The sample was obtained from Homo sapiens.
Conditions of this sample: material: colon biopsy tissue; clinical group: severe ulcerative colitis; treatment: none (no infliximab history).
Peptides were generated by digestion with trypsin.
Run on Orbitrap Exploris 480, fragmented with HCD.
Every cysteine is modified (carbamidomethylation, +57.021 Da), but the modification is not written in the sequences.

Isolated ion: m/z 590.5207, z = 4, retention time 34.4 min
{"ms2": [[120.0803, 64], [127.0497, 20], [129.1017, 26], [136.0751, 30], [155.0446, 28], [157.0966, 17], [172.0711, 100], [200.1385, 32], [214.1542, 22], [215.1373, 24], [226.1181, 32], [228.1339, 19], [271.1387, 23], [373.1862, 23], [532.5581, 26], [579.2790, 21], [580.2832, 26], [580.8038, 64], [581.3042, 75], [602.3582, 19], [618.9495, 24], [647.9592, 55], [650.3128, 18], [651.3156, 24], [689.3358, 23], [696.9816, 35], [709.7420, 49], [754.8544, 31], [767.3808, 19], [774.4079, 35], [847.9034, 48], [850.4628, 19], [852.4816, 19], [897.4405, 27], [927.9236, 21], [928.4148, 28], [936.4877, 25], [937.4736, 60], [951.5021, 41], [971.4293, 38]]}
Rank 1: GNVFSCSVMHEALHNHYTQK
Chance of being right: 90%
Mods: only the fixed ones; Calculated mass: 2358.0634 Da; Error: -4.1 ppm; Explained intensity: 43%; Bond coverage: 8 of 19; Termini: one end was not made by the enzyme; Residues the ladder does not order: G1-N2, S7-V8, H10-N15, H16-K20
Identified fragments: 120.0803: imm. F | 129.1017: y1-H2O+ | 136.0751: imm. Y | 155.0446: b2-NH3+ | 172.0711: b2+ | 226.1181: y5+++ | 271.1387: b3+ | 618.9495: y15+++ | 647.9592: y16+++ | 689.3358: y11++ | 696.9816: y17+++ | 754.8544: y12++ | 847.9034: y14++ | 927.9236: y15++ | 971.4293: y16++